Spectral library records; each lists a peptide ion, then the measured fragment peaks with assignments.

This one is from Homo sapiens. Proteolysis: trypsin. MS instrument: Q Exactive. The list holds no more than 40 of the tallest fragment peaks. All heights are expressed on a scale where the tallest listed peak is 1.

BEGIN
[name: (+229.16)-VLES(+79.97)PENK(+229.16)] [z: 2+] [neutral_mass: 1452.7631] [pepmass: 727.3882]
110.07[0.04]
167.08[0.05]
173.15[0.09]
175.12[0.03]
175.16[0.05]
186.15[0.06]
188.16[0.04]
227.10[0.03] [internal PE]
230.17[1.00] [whole tag]
248.18[0.04]
301.24[0.27] [a1]
329.24[0.35] [b1]
376.28[0.16] [y1]
400.27[0.03]
414.33[0.03] [a2]
442.32[0.17] [b2]
490.32[0.13] [y2]
543.37[0.05] [a3]
571.36[0.14] [b3]
640.39[0.18] [b4-H3PO4]
658.40[0.09]
678.40[0.22] [parent-H3PO4++]
687.40[0.26]
716.41[0.29] [y4]
785.43[0.07] [y5-H3PO4]
803.44[0.04]
866.48[0.03] [b6-H3PO4]
896.47[0.03]
914.48[0.06] [y6-H3PO4]
998.53[0.03]
1027.56[0.07] [y7-H3PO4]
1045.57[0.05]
1126.63[0.03]
1198.67[0.05]
1199.66[0.06]
1200.68[0.08]
1201.67[0.10]
1216.68[0.03]
1218.68[0.04]
1219.68[0.05]
END
Confidence: 99%

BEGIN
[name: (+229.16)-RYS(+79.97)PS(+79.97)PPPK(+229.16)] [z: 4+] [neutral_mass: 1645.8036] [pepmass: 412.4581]
136.08[0.07] [Y immonium]
167.08[0.12]
193.64[0.20] [b1++]
230.17[0.36] [whole tag]
237.17[0.05] [y2++]
252.82[0.07]
261.17[0.18]
275.17[0.09] [b2++]
284.18[0.04]
285.17[0.24]
291.17[0.06]
309.68[0.93] [b3-H3PO4++]
317.83[0.30]
318.69[0.07]
335.70[0.08]
336.21[0.05]
344.21[0.09]
344.25[0.04]
344.67[0.04]
349.20[0.06]
358.21[0.35] [b4-H3PO4++]
358.67[0.16] [b3++]
369.24[0.05]
376.27[0.54] [y1]
378.72[0.06]
383.71[0.13]
384.20[0.05]
386.27[0.05] [b1]
392.72[0.85]
401.72[0.24]
419.25[0.12]
441.24[0.23]
441.71[0.66] [b5-H3PO4++]
450.25[0.08]
472.33[0.04]
473.33[1.00] [y2]
490.23[0.06] [b6-H3PO4++]
532.31[0.04] [b2-NH3]
601.33[0.07]
618.36[0.09] [b3-H3PO4]
END
Confidence: 99%

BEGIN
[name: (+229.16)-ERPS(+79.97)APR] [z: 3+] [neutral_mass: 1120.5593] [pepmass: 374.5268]
111.04[0.24]
112.09[0.43] [R-NH3 immonium]
115.09[0.28]
118.25[0.23]
140.08[0.27]
158.09[0.39] [y1-NH3]
175.12[1.00] [y1]
205.98[0.23]
213.18[0.39]
228.14[0.43]
230.17[0.39] [whole tag]
235.92[0.22]
255.14[0.64] [y2-NH3]
258.16[0.37] [b2++]
263.17[0.39]
272.17[0.62] [y2]
288.01[0.28]
296.01[0.24]
311.67[0.30]
324.68[0.25]
341.20[0.41] [b4-H3PO4++]
341.87[0.91] [parent-H3PO4+++]
343.21[0.43] [y3]
347.87[0.69]
358.23[0.28]
359.21[0.57] [b1]
362.72[0.65]
376.24[0.59]
376.72[0.33] [b5-H3PO4++]
412.23[0.36] [y4-H3PO4]
433.24[0.28]
433.73[0.33]
443.24[0.39]
444.62[0.22]
498.29[0.93] [b2-NH3]
509.28[0.83] [y5-H3PO4]
527.29[0.37]
633.13[0.26]
808.93[0.23]
907.83[0.23]
END
Confidence: 99%

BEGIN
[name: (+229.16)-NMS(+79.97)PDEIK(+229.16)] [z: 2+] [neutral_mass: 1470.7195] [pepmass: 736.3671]
175.12[0.09]
176.16[0.13]
188.16[0.17]
230.17[1.00] [whole tag]
250.15[0.05]
316.22[0.09] [a1]
333.21[0.10]
344.21[0.47] [b1]
361.21[0.09]
376.27[0.39] [y1]
430.23[0.29]
447.26[0.17] [a2]
448.24[0.06]
475.25[0.17] [b2]
489.36[0.18] [y2]
534.29[0.05]
544.27[0.46] [b3-H3PO4]
562.28[0.14]
600.39[0.10] [y3-H2O]
618.40[0.25] [y3]
678.86[0.05]
687.38[0.31] [parent-H3PO4++]
696.39[0.22]
756.36[0.13] [b5-H3PO4]
774.36[0.12]
830.48[0.34] [y5]
846.41[0.05]
847.41[0.07]
885.39[0.10] [b6-H3PO4]
903.40[0.08]
917.51[0.05]
943.46[0.09]
944.46[0.26]
998.48[0.07] [b7-H3PO4]
1016.49[0.06]
1215.61[0.08]
1216.63[0.16]
1217.61[0.05]
1233.61[0.07]
1234.64[0.10]
END
Confidence: 99%

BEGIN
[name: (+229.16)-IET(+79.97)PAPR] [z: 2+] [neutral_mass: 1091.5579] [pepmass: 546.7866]
110.07[0.10]
112.09[0.13] [R-NH3 immonium]
115.09[0.12]
140.08[0.11]
158.09[0.13] [y1-NH3]
167.08[0.18]
173.07[0.17]
175.12[0.48] [y1]
176.16[0.11]
188.16[0.11]
212.14[0.11]
230.17[1.00] [whole tag]
237.17[0.09]
250.12[0.18]
255.14[0.63] [y2-NH3]
272.17[0.38] [y2]
300.69[0.11]
301.21[0.09]
312.70[0.24]
315.26[0.26] [a1]
327.19[0.10]
343.25[0.30] [b1]
355.19[0.09]
376.27[0.51]
440.26[0.80] [y4]
446.24[0.16]
472.29[0.19] [b2]
473.33[0.24]
497.80[0.81] [parent-H3PO4++]
506.80[0.55]
555.33[0.77] [b3-H3PO4]
573.34[0.11]
634.33[0.12]
652.34[0.10] [y6-H3PO4]
652.39[0.18] [b4-H3PO4]
695.43[0.10]
723.42[0.16] [b5-H3PO4]
836.46[0.14]
837.46[0.31]
854.47[0.09]
END
Confidence: 90%
Next best: (+229.16)-LET(+79.97)PAPR, probability 5%